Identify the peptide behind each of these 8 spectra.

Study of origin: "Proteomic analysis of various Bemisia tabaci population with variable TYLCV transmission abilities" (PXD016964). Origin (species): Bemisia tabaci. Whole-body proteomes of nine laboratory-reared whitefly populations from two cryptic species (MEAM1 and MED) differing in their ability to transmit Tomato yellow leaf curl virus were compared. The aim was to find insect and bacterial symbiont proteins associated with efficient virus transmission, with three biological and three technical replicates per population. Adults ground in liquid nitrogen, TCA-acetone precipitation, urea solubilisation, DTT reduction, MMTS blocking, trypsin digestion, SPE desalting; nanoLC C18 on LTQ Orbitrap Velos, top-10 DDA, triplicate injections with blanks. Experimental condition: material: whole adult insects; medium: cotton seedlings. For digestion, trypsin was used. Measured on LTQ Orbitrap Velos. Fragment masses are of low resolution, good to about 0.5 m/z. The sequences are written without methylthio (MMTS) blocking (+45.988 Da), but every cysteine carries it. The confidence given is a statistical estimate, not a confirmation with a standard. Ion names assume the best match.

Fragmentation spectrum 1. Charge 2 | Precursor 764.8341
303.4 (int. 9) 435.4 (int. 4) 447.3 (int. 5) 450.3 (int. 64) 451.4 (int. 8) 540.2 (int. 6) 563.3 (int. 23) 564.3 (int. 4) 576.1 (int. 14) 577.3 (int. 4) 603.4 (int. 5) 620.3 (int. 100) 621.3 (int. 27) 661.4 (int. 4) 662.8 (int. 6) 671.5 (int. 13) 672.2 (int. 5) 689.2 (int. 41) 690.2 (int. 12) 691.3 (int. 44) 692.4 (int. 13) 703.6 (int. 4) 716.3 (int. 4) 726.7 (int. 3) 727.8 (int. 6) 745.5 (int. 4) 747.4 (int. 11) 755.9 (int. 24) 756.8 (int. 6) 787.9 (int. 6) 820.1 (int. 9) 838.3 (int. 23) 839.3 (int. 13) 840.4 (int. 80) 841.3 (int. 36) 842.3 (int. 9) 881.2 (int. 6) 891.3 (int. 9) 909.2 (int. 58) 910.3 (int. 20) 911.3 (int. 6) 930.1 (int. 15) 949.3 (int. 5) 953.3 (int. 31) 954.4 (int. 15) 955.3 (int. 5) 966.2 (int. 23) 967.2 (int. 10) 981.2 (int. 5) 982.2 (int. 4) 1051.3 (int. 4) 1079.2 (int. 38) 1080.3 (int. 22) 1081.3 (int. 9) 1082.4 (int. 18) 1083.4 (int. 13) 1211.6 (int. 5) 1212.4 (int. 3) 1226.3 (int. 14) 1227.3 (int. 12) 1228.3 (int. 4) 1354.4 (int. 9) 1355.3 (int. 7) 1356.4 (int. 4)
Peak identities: 450.3 = y(3) +FQR, 563.3 = y(4) +L, 620.3 = y(5) +G, 691.3 = y(6) +A, 840.4 = y(7) +C, 953.3 = y(8) +L, 1082.4 = y(9) +E, 1211.6 = y(10) +E, 447.3 = b(4), 576.1 = b(5) +E, 689.2 = b(6) +L, 838.3 = b(7) +C, 909.2 = b(8) +A, 966.2 = b(9) +G, 1079.2 = b(10) +L, 1226.3 = b(11) +F, 1354.4 = b(12) +Q, 603.4 = y(5)-NH3, 820.1 = b(7)-H2O, 891.3 = b(8)-H2O, 881.2 = a(8), 1051.3 = a(10), 755.9 = prec-H2O^2, 451.4 = y(3) 13C, 564.3 = y(4) 13C, 577.3 = b(5) 13C, 621.3 = y(5) 13C, 690.2 = b(6) 13C, 692.4 = y(6) 13C, 839.3 = b(7) 13C, 841.3 = y(7) 13C, 910.3 = b(8) 13C, 954.4 = y(8) 13C, 967.2 = b(9) 13C, 1080.3 = b(10) 13C, 1083.4 = y(9) 13C, 1212.4 = y(10) 13C, 1227.3 = b(11) 13C, 1355.3 = b(12) 13C
Best match: ADMEELCAGLFQR
Assignment confidence: 99%
Mods: only the fixed ones
Error: +1.1 ppm
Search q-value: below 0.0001
From protein: Uncharacterized protein (BEMITA_LOCUS3209, A0A9P0CB43)
Position in protein: 307-319

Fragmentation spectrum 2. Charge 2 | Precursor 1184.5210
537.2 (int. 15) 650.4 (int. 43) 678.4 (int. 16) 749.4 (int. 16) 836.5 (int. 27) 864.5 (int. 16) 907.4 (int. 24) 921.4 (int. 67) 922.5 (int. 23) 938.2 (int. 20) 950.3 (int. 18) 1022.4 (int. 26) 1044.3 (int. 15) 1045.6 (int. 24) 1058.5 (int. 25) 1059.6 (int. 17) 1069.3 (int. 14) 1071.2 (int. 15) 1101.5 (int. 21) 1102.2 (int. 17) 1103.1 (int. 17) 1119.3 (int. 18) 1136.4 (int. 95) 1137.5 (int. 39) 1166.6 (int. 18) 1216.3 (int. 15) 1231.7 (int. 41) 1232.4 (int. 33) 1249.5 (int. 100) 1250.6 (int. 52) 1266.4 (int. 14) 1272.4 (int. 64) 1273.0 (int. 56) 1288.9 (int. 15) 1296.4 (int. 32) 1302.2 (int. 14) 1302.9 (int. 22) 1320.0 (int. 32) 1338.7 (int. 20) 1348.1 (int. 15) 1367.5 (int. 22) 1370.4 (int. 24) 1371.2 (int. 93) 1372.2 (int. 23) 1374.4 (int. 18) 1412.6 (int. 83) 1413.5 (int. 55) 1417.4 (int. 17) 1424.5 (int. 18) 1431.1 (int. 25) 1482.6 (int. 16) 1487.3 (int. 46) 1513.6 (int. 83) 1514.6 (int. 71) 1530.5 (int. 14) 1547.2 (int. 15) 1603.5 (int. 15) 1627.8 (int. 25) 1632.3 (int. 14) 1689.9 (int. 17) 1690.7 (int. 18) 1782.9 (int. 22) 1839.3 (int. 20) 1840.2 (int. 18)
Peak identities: 537.2 = y(4), 650.4 = y(5) +L, 749.4 = y(6) +V, 836.5 = y(7) +S, 907.4 = y(8) +A, 1022.4 = y(9) +D, 1136.4 = y(10) +N, 1249.5 = y(11) +L, 1412.6 = y(12) +Y, 1513.6 = y(13) +T, 1045.6 = y(18)^2, 1119.3 = b(9), 1232.4 = b(10) +L, 938.2 = b(8)-H2O, 1137.5 = y(10) 13C, 1250.6 = y(11) 13C, 1413.5 = y(12) 13C, 1514.6 = y(13) 13C
Best match: CEDM[+15.9949]SNLTYLNDASVLYNLK
Assignment confidence: 90%
Mods: oxidation on M4
Error: -6.7 ppm
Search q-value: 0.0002
From protein: Myosin heavy chain, muscle (BEMITA_LOCUS1370, A0A9P0A0Z4)
Position in protein: 89-108

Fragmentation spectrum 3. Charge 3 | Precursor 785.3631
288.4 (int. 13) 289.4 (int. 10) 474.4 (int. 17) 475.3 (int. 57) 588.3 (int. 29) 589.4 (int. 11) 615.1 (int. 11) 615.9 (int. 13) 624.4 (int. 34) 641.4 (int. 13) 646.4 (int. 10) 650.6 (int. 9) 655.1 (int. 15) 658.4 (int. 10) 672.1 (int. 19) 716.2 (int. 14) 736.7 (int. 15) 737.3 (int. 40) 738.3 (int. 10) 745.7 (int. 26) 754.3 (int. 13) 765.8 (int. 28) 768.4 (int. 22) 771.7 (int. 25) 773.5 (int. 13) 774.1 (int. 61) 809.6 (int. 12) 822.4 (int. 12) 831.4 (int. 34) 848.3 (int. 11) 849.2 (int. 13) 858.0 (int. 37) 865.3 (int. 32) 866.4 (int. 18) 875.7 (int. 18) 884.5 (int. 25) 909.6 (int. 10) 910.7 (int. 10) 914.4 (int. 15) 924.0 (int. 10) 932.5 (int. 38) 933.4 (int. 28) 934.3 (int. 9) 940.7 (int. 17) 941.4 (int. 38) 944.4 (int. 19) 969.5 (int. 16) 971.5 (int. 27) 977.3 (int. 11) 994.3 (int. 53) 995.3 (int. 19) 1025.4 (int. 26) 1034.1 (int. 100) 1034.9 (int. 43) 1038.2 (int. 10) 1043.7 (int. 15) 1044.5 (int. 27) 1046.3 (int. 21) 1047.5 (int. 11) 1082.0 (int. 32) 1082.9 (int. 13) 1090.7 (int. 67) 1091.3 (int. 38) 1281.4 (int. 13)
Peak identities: 588.3 = y(4), 737.3 = y(5) +C, 865.3 = y(6) +Q, 994.3 = y(7) +E, 924.0 = y(14)^2, 624.4 = b(11)^2, 745.7 = b(13)^2 +LE, 809.6 = b(14)^2 +Q, 1034.1 = b(17)^2 +CNW, 1090.7 = b(18)^2 +I, 848.3 = y(6)-NH3, 977.3 = y(7)-NH3, 768.4 = b(7)-H2O, 655.1 = b(6) or y(10)^2, 589.4 = y(4) 13C, 738.3 = y(5) 13C, 866.4 = y(6) 13C, 995.3 = y(7) 13C
Best match: HIGAEFMFINSLEQCNWIR
Assignment confidence: 90%
Mods: only the fixed ones
Error: -5.6 ppm
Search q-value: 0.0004
From protein: 2-oxoglutarate dehydrogenase complex component E1 (BEMITA_LOCUS5149, A0A9P0F2D5)
Position in protein: 229-247

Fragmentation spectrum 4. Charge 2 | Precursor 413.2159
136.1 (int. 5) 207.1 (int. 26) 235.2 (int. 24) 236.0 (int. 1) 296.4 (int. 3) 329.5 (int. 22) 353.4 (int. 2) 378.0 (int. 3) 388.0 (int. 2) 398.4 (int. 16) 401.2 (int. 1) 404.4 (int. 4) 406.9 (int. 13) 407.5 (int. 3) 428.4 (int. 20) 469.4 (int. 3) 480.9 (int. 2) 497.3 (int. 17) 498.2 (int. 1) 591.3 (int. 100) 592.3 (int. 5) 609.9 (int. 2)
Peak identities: 329.5 = y(3) +PGR, 428.4 = y(4) +V, 591.3 = y(5) +Y, 296.4 = y(5)^2, 378.0 = y(6)^2 +Y, 235.2 = b(2) +AY, 398.4 = b(3) +Y, 497.3 = b(4) +V, 207.1 = a(2), 469.4 = a(4), 404.4 = prec-H2O^2, 136.1 = Y immonium, 498.2 = b(4) 13C, 592.3 = y(5) 13C
Best match: AYYVPGR
Assignment confidence: 99%
Mods: none
Error: -1.0 ppm
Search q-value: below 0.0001
From protein: Mitochondrial-processing peptidase subunit beta (BEMITA_LOCUS2702, A0A9P0C9D3)
Position in protein: 220-226

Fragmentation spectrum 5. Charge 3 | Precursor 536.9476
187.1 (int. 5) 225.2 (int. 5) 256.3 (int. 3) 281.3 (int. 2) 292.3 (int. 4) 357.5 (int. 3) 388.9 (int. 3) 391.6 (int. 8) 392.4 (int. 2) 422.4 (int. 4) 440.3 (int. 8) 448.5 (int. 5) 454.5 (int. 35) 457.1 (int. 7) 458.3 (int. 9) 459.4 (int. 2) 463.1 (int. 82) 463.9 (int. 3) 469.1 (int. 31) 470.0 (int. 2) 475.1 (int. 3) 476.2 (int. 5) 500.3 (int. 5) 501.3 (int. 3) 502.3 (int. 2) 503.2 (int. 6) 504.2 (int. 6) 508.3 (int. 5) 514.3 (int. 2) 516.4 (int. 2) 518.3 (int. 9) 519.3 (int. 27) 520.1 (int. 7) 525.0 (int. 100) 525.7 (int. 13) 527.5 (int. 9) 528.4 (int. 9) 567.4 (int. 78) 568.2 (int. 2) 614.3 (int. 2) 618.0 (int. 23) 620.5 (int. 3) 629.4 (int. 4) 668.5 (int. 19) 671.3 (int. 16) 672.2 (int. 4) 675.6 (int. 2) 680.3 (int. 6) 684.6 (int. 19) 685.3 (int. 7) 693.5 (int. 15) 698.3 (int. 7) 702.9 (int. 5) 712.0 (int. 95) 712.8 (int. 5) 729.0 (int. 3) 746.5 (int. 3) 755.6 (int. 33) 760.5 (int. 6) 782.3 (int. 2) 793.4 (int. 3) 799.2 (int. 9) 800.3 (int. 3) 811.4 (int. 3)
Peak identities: 454.5 = y(4), 519.3 = y(10)^2, 567.4 = y(11)^2 +P, 618.0 = y(12)^2 +T, 668.5 = y(13)^2 +T, 712.0 = y(14)^2 +S, 755.6 = y(15)^2 +S, 187.1 = b(2) +VS, 476.2 = b(5) +STT, 458.3 = b(5)-H2O, 459.4 = b(5)-H2O 13C
Best match: VSSTTPGKPENGHAVK
Assignment confidence: 99%
Mods: none
Error: -3.6 ppm
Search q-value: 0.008
From protein: Maternal protein exuperantia (BEMITA_LOCUS10617, A0A9P0AJI7)
Position in protein: 2-17

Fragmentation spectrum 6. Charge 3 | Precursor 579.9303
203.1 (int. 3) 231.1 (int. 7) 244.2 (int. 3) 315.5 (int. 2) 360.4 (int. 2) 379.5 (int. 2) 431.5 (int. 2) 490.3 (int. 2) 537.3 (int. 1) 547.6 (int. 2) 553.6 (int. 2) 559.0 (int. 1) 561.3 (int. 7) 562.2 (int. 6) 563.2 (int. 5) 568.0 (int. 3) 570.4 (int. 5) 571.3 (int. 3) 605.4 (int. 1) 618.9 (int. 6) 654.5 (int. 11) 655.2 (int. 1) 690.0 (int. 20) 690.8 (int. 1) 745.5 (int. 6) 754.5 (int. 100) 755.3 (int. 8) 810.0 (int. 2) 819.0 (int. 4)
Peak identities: 618.9 = y(11)^2, 654.5 = y(12)^2 +A, 690.0 = y(13)^2 +A, 754.5 = y(14)^2 +E, 819.0 = y(15)^2 +E, 231.1 = b(2) +TE, 431.5 = b(4) +EA, 745.5 = y(14)-H2O^2, 561.3 = a(6)
Best match: TEEAASSAEKEDSQQK
Assignment confidence: 90%
Mods: none
Error: -0.6 ppm
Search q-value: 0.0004
From protein: glycogenin glucosyltransferase (BEMITA_LOCUS7744, A0A9P0G568)
Position in protein: 607-622

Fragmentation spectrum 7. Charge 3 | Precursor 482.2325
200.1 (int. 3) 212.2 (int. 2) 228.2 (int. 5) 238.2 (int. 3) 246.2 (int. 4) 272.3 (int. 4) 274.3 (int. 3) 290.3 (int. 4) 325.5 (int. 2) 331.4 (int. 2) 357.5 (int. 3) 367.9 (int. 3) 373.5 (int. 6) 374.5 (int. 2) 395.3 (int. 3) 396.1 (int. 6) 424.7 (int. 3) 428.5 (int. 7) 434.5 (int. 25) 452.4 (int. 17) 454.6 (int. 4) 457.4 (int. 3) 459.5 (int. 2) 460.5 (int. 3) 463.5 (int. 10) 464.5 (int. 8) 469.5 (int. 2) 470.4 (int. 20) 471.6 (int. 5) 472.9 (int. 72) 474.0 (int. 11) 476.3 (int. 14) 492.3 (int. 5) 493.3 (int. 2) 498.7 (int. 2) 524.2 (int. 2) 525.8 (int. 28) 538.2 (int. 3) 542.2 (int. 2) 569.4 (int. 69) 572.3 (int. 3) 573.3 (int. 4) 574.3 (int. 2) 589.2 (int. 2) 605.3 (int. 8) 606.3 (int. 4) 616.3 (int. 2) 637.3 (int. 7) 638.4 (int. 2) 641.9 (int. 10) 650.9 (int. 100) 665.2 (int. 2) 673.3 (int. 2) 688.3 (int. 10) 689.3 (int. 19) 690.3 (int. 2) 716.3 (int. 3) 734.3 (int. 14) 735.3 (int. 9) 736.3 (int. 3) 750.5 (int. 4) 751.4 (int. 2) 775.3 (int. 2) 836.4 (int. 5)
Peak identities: 452.4 = y(8)^2, 525.8 = y(9)^2 +F, 569.4 = y(10)^2 +S, 650.9 = y(11)^2 +Y, 434.5 = y(11)^3, 463.5 = y(12)^3 +S, 542.2 = b(5), 572.3 = y(5)-H2O, 641.9 = y(11)-H2O^2, 524.2 = b(5)-H2O, 476.3 = prec-H2O^3
Best match: GSYSFIEADGSRR
Assignment confidence: 99%
Mods: none
Error: +1.0 ppm
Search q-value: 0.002
From protein: Cuticle protein (BEMITA_LOCUS4222, A0A9P0EYW4)
Position in protein: 162-174

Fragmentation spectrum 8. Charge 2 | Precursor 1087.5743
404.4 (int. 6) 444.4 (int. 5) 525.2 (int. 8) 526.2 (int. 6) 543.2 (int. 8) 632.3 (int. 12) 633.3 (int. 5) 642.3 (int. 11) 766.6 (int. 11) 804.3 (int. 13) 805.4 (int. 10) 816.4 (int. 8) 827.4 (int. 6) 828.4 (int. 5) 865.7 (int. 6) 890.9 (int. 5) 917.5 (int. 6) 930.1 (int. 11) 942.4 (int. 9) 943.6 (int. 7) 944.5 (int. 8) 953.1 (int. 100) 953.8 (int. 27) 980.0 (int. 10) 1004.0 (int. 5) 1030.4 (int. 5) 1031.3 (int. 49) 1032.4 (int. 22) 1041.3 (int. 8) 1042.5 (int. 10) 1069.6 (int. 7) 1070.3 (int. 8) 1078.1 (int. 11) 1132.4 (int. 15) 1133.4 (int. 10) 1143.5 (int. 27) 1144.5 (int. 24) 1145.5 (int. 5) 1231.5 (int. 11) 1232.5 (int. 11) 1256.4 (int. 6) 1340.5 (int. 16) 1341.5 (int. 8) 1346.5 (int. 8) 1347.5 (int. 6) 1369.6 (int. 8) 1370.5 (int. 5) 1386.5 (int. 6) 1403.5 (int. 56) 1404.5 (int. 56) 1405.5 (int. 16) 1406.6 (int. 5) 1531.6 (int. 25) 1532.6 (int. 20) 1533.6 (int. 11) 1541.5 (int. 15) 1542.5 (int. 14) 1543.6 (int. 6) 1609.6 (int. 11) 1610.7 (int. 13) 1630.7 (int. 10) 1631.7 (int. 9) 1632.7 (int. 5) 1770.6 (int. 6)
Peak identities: 632.3 = y(6), 804.3 = y(8) +GD, 917.5 = y(9) +L, 1031.3 = y(10) +N, 1132.4 = y(11) +T, 1231.5 = y(12) +V, 1346.5 = y(13) +D, 1403.5 = y(14) +G, 1531.6 = y(15) +K, 766.6 = y(15)^2, 1630.7 = y(16) +V, 930.1 = y(18)^2 +EV, 543.2 = b(5), 642.3 = b(6) +V, 827.4 = b(8) +KG, 942.4 = b(9) +D, 1041.3 = b(10) +V, 1256.4 = b(12) +TN, 1369.6 = b(13) +L, 1541.5 = b(15) +GD, 1386.5 = y(14)-NH3, 525.2 = b(5)-H2O, 1078.1 = prec-H2O^2, 633.3 = y(6) 13C, 1032.4 = y(10) 13C, 1133.4 = y(11) 13C, 1232.5 = y(12) 13C, 1347.5 = y(13) 13C, 1370.5 = b(13) 13C, 1404.5 = y(14) 13C, 1532.6 = y(15) 13C, 1542.5 = b(15) 13C, 1631.7 = y(16) 13C
Best match: SQVEVVKGDVTNLGDVESAVK picked at isotope +1
Assignment confidence: 90%
Mods: none